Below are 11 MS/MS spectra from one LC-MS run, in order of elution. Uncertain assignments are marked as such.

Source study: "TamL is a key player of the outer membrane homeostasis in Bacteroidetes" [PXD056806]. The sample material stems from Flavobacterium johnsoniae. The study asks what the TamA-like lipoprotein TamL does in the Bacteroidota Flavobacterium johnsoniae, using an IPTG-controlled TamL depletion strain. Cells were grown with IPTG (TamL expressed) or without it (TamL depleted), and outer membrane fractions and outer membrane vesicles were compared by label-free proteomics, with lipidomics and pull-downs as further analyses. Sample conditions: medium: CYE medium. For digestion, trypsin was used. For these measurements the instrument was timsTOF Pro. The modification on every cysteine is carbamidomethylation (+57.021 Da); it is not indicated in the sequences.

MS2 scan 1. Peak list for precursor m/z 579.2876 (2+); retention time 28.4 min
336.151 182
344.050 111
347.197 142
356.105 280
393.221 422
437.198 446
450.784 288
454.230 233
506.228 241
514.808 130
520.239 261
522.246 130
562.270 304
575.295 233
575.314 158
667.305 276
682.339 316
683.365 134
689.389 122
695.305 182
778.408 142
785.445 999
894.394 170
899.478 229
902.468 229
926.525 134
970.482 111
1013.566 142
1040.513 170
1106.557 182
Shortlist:
#1 EENPIEVEAK, very likely, 90%
Error: -0.5 ppm | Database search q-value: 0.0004 | Order taken from the database: P4-I5, E6-V7, E8-K10
Assignments: {"y3": 347.20, "b3-NH3": 356.11, "y7++": 393.22, "internal ENPI": 454.23, "y5": 575.30, "y7": 785.45, "y8": 899.48}

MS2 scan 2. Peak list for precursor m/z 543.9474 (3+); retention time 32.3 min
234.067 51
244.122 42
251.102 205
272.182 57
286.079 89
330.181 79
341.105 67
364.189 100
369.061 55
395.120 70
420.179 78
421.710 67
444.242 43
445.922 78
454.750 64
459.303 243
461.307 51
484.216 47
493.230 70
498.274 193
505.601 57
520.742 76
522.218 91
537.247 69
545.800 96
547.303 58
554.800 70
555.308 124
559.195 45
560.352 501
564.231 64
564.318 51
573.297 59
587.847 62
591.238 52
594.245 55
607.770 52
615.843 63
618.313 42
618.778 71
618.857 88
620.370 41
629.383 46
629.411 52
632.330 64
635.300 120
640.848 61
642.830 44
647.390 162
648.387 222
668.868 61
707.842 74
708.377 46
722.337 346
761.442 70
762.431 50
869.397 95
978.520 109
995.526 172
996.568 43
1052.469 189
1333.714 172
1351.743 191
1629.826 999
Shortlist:
#1 DYDKISFNSTGKVR, near certain, 99%
Error: +2.8 ppm | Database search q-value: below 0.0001 | Order taken from the database: G11-R14
Assignments: {"a2": 251.10, "internal DKIS": 444.24, "y8++": 454.75, "y4": 459.30, "y9++": 498.27, "y13+++": 505.60, "b4": 522.22, "y10-H2O++": 545.80, "y10++": 554.80, "y5": 560.35, "y11++": 618.86, "y6-H2O": 629.38, "b5": 635.30, "y6": 647.39, "b6": 722.34, "b7": 869.40, "y9": 995.53, "b9-H2O": 1052.47, "y12-H2O": 1333.71, "y12": 1351.74, "precursor": 1629.83}

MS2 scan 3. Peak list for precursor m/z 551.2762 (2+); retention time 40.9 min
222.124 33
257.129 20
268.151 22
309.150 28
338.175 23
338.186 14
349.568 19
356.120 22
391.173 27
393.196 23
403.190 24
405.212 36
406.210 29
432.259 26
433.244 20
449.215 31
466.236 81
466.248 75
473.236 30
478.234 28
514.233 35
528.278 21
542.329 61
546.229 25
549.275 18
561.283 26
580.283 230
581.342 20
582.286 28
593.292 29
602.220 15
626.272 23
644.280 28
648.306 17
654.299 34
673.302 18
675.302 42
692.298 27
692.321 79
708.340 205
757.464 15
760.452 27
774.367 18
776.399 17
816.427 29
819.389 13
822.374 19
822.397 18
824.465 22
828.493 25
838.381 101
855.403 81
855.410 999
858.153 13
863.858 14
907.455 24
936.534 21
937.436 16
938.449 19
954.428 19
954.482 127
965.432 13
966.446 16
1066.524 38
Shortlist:
#1 FVFQNQYR, near certain, 99%
Error: -2.3 ppm | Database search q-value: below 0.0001 | Order taken from the database: Y7-R8
Assignments: {"y2": 338.19, "y3-NH3": 449.22, "y3": 466.24, "y4": 580.28, "y5": 708.34, "y6-NH3": 838.38, "y6": 855.41, "y7-NH3": 937.44, "y7": 954.48}

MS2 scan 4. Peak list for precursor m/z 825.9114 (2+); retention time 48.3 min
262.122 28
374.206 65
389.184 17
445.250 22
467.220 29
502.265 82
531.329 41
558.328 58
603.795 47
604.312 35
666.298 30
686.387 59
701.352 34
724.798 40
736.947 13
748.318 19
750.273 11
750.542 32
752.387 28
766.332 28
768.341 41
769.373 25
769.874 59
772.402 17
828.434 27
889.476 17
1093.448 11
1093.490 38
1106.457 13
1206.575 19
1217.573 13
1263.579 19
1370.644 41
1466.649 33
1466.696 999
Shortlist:
#1 LAPYLQQATMESNGK, very likely, 90%
Error: -0.0 ppm | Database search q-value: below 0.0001 | Order taken from the database: P3-Y4, Q7-A8, T9-K15
Assignments: {"internal PYL": 374.21, "b4": 445.25, "internal PYLQ": 502.27, "b5": 558.33, "y11++": 603.80, "b6": 686.39, "y7-H2O": 748.32, "y7": 766.33, "y14++": 769.37, "y10": 1093.49, "y11": 1206.58, "y13": 1466.70}

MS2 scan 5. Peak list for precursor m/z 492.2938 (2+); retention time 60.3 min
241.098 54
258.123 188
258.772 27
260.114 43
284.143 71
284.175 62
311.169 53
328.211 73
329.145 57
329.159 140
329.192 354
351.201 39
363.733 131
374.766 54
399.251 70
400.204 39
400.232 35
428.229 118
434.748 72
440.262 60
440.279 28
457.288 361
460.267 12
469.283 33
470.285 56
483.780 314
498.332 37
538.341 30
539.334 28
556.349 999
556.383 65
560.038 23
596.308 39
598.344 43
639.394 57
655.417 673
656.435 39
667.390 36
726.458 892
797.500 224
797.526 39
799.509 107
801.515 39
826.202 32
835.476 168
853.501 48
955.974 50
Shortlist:
#1 AWAVQPALK, long shot, 35%
#2 AAWVQPALK, long shot, 10%
Assignments (first sequence): {"b2": 258.12, "y6++": 328.21, "b3": 329.16, "y7++": 363.73, "b4": 428.23, "precursor-NH3++": 483.78, "y5": 556.35, "y6": 655.42, "y7": 726.46}

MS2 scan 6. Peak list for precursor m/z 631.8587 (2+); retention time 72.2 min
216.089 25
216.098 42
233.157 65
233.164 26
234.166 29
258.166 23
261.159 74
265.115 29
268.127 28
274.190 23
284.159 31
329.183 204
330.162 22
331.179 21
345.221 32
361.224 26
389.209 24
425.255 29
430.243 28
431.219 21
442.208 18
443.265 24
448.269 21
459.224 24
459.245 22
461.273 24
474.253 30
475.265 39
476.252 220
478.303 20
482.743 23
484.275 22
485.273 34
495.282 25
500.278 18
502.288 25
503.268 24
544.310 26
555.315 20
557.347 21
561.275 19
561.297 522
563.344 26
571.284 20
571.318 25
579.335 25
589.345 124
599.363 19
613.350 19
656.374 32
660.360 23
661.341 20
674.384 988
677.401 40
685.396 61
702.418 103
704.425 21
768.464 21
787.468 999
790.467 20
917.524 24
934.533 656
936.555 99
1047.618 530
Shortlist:
#1 SQLFLISEAVR, near certain, 99%
Error: -0.2 ppm | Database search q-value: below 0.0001 | Order taken from the database: S1-Q2, S7-E8, V10-R11
Assignments: {"b2": 216.10, "internal LF-CO": 233.16, "internal LF": 261.16, "y2": 274.19, "b3": 329.18, "y3": 345.22, "b4-NH3": 459.22, "internal FLIS": 461.27, "b4": 476.25, "y5": 561.30, "b5-H2O": 571.32, "y10-H2O++": 579.34, "b5": 589.35, "y6-H2O": 656.37, "y6": 674.38, "b6-NH3": 685.40, "b6": 702.42, "y7": 787.47, "y8-NH3": 917.52, "y8": 934.53, "y9": 1047.62}

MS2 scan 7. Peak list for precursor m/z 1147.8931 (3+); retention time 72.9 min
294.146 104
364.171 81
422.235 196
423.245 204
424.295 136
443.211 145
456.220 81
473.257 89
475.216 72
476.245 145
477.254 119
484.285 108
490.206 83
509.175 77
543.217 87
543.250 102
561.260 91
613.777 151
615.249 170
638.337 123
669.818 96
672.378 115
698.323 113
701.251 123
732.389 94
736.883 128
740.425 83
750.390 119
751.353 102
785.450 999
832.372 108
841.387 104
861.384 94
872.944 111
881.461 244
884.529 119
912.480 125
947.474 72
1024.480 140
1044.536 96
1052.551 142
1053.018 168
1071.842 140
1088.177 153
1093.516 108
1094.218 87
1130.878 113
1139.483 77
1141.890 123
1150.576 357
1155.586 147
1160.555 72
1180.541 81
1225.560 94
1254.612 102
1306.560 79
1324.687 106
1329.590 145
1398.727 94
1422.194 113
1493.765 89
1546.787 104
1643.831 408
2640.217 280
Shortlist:
#1 LPVYAQLPSDASVGTYVGGGNGLSNSDANSQGFAK, very likely, 90%
Error: +2.6 ppm | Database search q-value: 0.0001 | Order taken from the database: L1-Q6, P8-A11, S12-G14, T15-N21, S24-N25, S26-Q31, G32-K35
Assignments: {"y4": 422.24, "y13++": 669.82, "b6": 672.38, "y14++": 698.32, "b7": 785.45, "y18-NH3++": 832.37, "y10": 1024.48, "precursor-H2O+++": 1141.89, "b11": 1155.59, "y12": 1225.56, "b13-NH3": 1324.69, "b14": 1398.73, "y28-NH3": 2640.22}

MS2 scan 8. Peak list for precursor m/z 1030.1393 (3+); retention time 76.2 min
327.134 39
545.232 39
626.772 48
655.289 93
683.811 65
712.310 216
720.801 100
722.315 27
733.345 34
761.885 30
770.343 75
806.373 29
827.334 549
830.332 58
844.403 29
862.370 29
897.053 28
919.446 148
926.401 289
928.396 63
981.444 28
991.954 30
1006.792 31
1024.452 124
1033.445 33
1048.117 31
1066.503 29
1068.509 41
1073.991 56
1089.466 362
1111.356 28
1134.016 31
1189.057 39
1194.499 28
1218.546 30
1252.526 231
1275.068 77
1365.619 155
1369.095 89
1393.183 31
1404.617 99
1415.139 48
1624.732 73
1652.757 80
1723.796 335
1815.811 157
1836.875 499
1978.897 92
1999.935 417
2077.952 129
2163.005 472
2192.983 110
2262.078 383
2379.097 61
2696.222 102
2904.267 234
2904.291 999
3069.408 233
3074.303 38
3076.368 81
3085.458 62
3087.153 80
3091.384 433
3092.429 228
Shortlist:
#1 AIPAPYNHSNIDSDEVLYYVDGDFMSR, very likely, 90%
Error: +1.3 ppm | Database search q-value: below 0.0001 | Order taken from the database: A1-I2, P3-E15, M25-R27
Assignments: {"internal YY": 327.13, "y9++": 545.23, "y10++": 626.77, "y5": 655.29, "y6": 712.31, "y7": 827.33, "y8": 926.40, "b18-NH3++": 991.95, "precursor-NH3+++": 1024.45, "y9": 1089.47, "b21++": 1189.06, "y10": 1252.53, "b23++": 1275.07, "y11": 1365.62, "b15": 1624.73, "b16": 1723.80, "b17": 1836.88, "b18": 1999.94, "b19": 2163.01, "b20": 2262.08, "b24": 2696.22, "y25": 2904.27}

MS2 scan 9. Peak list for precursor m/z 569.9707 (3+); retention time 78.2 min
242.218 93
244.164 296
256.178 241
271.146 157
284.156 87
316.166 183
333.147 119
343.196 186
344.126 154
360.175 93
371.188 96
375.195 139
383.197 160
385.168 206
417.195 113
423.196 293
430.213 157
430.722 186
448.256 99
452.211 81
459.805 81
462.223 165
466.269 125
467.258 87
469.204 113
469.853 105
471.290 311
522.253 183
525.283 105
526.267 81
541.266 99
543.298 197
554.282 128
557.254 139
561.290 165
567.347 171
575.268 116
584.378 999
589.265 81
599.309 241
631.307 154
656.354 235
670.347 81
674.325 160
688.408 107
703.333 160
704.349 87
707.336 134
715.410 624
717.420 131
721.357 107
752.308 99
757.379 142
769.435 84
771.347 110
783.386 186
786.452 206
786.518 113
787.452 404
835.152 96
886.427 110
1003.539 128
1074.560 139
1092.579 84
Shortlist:
#1 SLSTVEASFAMLNLPK, likely, 80%
#2 SLSSVEATFAMLNLPK, long shot, 10%
Assignments (first sequence): {"y2": 244.16, "internal AML": 316.17, "b4-H2O": 371.19, "internal STVE": 417.20, "y8++": 467.26, "y4": 471.29, "y5-NH3": 567.35, "y5": 584.38, "b6-H2O": 599.31, "b7-H2O": 670.35, "y6": 715.41, "b8-H2O": 757.38, "y7-NH3": 769.44, "y7": 786.45, "y9-NH3": 1003.54, "y10-NH3": 1074.56}

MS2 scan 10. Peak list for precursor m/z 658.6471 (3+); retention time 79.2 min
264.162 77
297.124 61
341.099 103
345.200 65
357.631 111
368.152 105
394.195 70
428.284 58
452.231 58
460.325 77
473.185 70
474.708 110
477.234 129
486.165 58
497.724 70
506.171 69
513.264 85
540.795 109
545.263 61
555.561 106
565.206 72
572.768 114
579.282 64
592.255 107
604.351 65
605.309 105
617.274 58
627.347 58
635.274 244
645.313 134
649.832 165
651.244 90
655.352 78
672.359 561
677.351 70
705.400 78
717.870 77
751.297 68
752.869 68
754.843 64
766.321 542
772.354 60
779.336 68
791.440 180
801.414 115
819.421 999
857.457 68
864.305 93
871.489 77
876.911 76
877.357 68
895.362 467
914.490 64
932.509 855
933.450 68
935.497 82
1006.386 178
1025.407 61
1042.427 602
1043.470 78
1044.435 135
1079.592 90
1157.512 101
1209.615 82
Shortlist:
#1 KVDLDTFLFEMENMNK, very likely, 90%
Error: -4.0 ppm | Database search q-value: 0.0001 | Order taken from the database: K1-T6, E12-K16
Assignments: {"internal LDTF": 477.23, "internal MENM": 506.17, "y5-H2O": 617.27, "y5": 635.27, "b6": 672.36, "y6": 766.32, "b7-H2O": 801.41, "b7": 819.42, "y7-H2O": 877.36, "y7": 895.36, "b8-H2O": 914.49, "b8": 932.51, "y8-NH3": 1025.41, "y8": 1042.43, "b9": 1079.59}

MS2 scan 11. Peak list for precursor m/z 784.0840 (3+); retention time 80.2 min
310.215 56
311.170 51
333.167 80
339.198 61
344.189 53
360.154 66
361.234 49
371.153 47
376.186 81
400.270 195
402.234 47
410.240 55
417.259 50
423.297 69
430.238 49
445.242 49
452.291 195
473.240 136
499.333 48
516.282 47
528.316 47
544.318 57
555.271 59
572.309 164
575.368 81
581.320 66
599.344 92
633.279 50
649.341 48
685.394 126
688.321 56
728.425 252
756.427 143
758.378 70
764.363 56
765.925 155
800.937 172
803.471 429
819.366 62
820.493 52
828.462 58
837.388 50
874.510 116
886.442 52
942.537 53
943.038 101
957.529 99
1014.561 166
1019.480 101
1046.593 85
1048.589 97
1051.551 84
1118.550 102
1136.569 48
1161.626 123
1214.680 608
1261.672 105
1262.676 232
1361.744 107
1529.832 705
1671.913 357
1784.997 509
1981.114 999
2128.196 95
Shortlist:
#1 ISMLGFDSVSVPATAAPMTITLK, very likely, 90%
Error: -0.9 ppm | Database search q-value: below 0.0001 | Order taken from the database: I1-L4, G5-F6, S8-V11, P12-A13, T14-A15, P17-M18, T19-K23
Assignments: {"y7++": 402.23, "b4": 445.24, "y5": 575.37, "b6": 649.34, "b7": 764.36, "y7": 803.47, "y8": 874.51, "b10-H2O": 1019.48, "y10": 1046.59, "b11-H2O": 1118.55, "b11": 1136.57, "y12": 1214.68}